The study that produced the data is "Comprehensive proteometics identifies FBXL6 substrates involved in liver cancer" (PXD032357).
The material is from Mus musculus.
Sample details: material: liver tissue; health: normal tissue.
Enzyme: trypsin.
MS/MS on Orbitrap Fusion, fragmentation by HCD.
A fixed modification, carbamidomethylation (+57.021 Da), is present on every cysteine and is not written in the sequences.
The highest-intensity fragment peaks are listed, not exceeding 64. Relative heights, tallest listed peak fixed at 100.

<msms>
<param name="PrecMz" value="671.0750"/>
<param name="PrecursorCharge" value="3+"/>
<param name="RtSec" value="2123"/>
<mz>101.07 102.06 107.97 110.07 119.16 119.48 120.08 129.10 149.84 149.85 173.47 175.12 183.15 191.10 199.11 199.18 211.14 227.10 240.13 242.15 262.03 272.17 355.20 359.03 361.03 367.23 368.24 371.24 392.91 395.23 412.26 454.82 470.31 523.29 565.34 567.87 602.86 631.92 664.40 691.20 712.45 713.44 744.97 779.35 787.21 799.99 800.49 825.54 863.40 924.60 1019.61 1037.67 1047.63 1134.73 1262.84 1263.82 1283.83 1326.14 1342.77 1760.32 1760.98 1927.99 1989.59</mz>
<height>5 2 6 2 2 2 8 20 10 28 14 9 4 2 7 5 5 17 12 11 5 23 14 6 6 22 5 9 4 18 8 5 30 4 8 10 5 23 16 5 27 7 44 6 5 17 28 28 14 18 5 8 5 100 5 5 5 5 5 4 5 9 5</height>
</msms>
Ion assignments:
175.12	y1 +R
272.17	y2 +P
371.24	y3 +V
470.31	y4 +V
712.45	y5 +K[GG]
825.54	y6 +L
924.60	y7 +V
1037.67	y8 +I
1134.73	y9 +P
567.87	y9 2+
1262.84	y10 +K
631.92	y10 2+
744.97	y12 2+ +PE
395.23	b4
523.29	b5 +Q
799.99	y13-H2O 2+
800.49	y13-NH3 2+
367.23	a4
183.15	internal PI-CO
199.11	internal PE-CO
211.14	internal PI
227.10	internal PE
242.15	internal LQ
355.20	internal PEK
412.26	internal GLLQ
664.40	internal PEKPIV
101.07	imm. Q
102.06	imm. E
Likeliest peptide: [Gln->pyro-Glu]-QGLLQPEKPIVLK[GG]VVPR (weak); or [Gln->pyro-Glu]-QGILQPEKPIVLK[GG]VVPR (weak)
The sequence fits with Ile and with Leu.